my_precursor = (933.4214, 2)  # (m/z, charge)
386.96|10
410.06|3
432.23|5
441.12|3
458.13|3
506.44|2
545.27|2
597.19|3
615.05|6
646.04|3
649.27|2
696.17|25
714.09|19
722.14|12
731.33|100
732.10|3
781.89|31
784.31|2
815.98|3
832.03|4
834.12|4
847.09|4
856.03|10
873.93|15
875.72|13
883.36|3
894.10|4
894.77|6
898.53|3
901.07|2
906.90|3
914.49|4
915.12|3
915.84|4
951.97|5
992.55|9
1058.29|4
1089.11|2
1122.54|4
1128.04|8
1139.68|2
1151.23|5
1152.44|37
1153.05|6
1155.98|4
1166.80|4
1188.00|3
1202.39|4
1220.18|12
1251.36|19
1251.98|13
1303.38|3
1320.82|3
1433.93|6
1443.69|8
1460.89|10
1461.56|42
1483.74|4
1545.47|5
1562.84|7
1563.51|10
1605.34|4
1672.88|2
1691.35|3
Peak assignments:
386.96  b4-H2O
432.23  y3
545.27  y4
597.19  b6-H2O
615.05  b6
646.04  y5
696.17  b7-H2O
714.09  b7
722.14  y12-H2O++
731.33  y12++
781.89  y13++
856.03  b8-H2O
875.72  y15++
992.55  y8
1152.44  y9
1202.39  b11-H2O
1220.18  b11
1251.36  y10
1303.38  b12-H2O
1461.56  y12
1563.51  b14
First choice: N(deam)GMTPIVC(cam)C(cam)GETLEQR
Confidence: 99%
Competing matches: nothing close
Precursor mass error: +8.8 ppm | Explained intensity: 66% | Bonds covered: 10 of 15 | Source protein: Triosephosphate isomerase (tpiA, A0A2T5IN60) | Protein positions: 119-134 | Taxon: Trichococcus patagoniensis | Observed mass: 1864.828 Da | Order not fixed by the main ion series: G2-M3, P5-I6, C9-E11, Q15-R16

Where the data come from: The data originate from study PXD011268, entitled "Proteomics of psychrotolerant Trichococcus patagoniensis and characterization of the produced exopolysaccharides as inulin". organism=Trichococcus patagoniensis. Recorded for this sample: strain: DSM 18806T; material: cells; treatment: growth at 30 °C; extract: French press lysate, in-gel tryptic digest; fraction: gel slice c. The digestion used trypsin. Mass spectrometer: LTQ Orbitrap. Fragmentation method: CID. The fragment scans are low resolution (about ±0.5 m/z).